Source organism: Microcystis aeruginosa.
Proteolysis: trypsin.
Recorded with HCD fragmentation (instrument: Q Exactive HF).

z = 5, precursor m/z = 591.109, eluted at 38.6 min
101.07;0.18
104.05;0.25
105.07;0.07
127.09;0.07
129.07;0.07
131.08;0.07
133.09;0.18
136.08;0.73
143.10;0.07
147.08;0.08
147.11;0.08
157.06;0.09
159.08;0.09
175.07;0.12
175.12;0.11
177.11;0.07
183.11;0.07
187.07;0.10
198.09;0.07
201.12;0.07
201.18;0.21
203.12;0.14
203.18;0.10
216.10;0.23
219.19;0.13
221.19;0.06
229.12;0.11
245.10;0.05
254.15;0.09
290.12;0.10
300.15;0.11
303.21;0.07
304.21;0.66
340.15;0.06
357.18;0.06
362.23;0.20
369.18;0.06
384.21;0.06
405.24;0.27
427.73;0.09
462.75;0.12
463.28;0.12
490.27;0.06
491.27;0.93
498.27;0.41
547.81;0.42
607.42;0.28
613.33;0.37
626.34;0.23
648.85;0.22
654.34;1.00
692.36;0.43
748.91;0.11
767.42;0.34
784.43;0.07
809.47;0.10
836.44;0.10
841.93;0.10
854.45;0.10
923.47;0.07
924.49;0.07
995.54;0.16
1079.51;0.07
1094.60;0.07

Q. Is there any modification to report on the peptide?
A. Yes. What should be reported: an iTRAQ 8-plex tag on the N-terminus, deamidation on N20 and an iTRAQ 8-plex tag on K21.

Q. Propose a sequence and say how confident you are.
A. (+304.21)-GEYLSSSQLDALSAMVADSN(+0.98)K(+304.21)R, 99%

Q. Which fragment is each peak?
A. 101.07: imm. Q; 104.05: imm. M; 131.08: internal SA-CO; 136.08: imm. Y; 147.08: internal SS-CO; 157.06: internal SS-H2O; 159.08: internal SA; 175.07: internal SS; 175.12: y1; 183.11: internal LS-H2O; 187.07: internal DA; 198.09: internal SQ-H2O; 201.12: internal LS; 216.10: internal SQ; 229.12: internal LD; 290.12: internal SAM; 300.15: internal LDA; 304.21: y2(2+); 357.18: internal QLD; 362.23: b1; 405.24: y4(2+); 462.75: y5(2+); 463.28: a2; 491.27: b2; 498.27: y6(2+); 547.81: y7(2+); 607.42: y2; 613.33: y8(2+); 626.34: a3; 648.85: y9(2+); 654.34: b3; 692.36: y10(2+); 748.91: y11(2+); 767.42: b4; 784.43: y12(2+); 809.47: y4; 836.44: b5-H2O; 841.93: y13(2+); 854.45: b5; 923.47: b6-H2O; 924.49: y5; 995.54: y6; 1094.60: y7

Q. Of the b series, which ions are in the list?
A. b1, b2, b3, b4 and b5.

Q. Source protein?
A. Phycocyanin beta subunit (cpcB1, B0JHB5), residues 16 to 37.

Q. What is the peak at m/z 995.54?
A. m/z: 995.54 | Ion: y6 | Description: the last 6 residues (ADSNKR), charge 1+